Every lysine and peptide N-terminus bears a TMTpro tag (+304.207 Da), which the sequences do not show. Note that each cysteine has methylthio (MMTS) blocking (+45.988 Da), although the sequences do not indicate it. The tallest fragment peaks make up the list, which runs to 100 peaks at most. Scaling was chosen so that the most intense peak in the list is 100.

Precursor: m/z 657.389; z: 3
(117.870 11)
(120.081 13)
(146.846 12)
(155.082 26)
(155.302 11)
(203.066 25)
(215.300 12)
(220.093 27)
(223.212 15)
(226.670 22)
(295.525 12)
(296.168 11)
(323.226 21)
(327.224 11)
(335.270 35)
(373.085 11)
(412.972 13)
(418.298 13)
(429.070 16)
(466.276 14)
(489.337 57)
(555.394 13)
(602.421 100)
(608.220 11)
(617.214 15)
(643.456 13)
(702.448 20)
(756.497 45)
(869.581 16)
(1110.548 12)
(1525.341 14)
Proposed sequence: IAIPGLAGAGNSVLLVSN - 90%
Mods: only the fixed ones; Formula: C82[13C]7H153N21[15N]2O26; Calculated monoisotopic mass: 1969.1533 Da; Bond coverage: 6 of 17; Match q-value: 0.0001; Peptide ends: one end was not made by the enzyme; Order taken from the database: P4-G5, A7-V16, S17-N18
Fragment matches: 220.093 is y2; 418.298 is b1; 489.337 is b2; 602.421 is b3; 756.497 is b5; 869.581 is b6; 203.066 is y2-NH3; 155.082 is internal-PG

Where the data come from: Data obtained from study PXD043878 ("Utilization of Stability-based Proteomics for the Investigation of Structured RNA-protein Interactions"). The sample originates from Homo sapiens. Sample details: strain: LNCaP; material: nuclear lysate. Digest: trypsin. The fragmentation method was HCD, and the measurements were made on Orbitrap Exploris 480.